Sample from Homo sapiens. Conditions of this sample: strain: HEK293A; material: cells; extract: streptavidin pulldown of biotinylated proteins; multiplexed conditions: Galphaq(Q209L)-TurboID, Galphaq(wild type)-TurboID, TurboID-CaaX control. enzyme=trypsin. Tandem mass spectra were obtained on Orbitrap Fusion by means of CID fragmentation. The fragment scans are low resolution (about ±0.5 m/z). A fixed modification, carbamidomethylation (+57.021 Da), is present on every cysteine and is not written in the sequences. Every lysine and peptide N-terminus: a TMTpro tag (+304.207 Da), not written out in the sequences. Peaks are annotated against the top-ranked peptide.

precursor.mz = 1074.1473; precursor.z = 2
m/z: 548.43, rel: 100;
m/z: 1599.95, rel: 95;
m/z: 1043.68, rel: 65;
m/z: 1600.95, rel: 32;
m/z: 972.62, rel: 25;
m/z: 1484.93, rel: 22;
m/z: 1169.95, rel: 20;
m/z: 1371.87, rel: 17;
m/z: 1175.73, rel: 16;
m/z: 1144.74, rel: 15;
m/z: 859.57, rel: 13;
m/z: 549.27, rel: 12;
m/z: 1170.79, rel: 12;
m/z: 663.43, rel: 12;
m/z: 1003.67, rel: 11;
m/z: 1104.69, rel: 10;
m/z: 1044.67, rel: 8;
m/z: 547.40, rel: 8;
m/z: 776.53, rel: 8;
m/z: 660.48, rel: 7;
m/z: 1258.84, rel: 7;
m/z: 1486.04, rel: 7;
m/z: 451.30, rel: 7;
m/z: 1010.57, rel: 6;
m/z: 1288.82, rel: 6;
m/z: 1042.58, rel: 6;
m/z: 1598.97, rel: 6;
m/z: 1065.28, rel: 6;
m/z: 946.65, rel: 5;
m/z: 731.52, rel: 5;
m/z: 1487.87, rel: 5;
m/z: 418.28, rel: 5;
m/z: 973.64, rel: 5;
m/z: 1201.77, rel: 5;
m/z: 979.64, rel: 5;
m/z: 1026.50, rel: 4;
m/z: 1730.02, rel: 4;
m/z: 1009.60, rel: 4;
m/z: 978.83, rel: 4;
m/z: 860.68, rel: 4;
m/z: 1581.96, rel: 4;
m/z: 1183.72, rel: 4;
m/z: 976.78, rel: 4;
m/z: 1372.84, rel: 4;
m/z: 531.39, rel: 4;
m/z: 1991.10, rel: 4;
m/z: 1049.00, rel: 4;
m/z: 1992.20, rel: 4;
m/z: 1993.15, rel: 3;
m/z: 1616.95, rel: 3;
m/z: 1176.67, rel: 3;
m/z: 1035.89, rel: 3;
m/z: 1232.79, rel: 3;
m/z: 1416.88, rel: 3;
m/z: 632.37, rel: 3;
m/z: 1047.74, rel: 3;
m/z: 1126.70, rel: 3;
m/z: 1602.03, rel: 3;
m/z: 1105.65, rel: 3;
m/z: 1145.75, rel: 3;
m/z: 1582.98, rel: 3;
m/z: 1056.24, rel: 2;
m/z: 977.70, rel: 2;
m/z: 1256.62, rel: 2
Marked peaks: 418.28 [b1] | 451.30 [y1] | 548.43 [y2] | 549.27 [y2 iso1] | 632.37 [a3] | 660.48 [b3] | 663.43 [y3] | 731.52 [b4] | 776.53 [y4] | 859.57 [b5] | 860.68 [b5 iso1] | 946.65 [y6] | 972.62 [b6] | 973.64 [b6 iso1] | 1003.67 [y7] | 1043.68 [b7] | 1044.67 [b7 iso1] | 1065.28 [prec-H2O²⁺] | 1104.69 [y8] | 1105.65 [y8 iso1] | 1126.70 [b8-H2O] | 1144.74 [b8] | 1145.75 [b8 iso1] | 1175.73 [y9] | 1176.67 [y9 iso1] | 1183.72 [b9-H2O] | 1201.77 [b9] | 1258.84 [b10] | 1288.82 [y10] | 1371.87 [b11] | 1372.84 [b11 iso1] | 1416.88 [y11] | 1484.93 [b12] | 1486.04 [b12 iso1] | 1487.87 [y12] | 1581.96 [b13-H2O] | 1598.97 [y13-H2O] | 1599.95 [b13] | 1600.95 [b13 iso1] | 1616.95 [y13] | 1730.02 [y14]
Possible sequences:
* LLEAQIATGGIIDPK (0.99)
Modified residues: only the fixed ones | Elemental formula: C85[13C]14H169N19[15N]4O28 | Explained intensity: 84% | Bonds covered: 14 of 14 | From protein: Desmoplakin (DSP, P15924) | Residues: 2367-2381 | Measured neutral mass: 2146.280 Da | Stretches of unproven order: none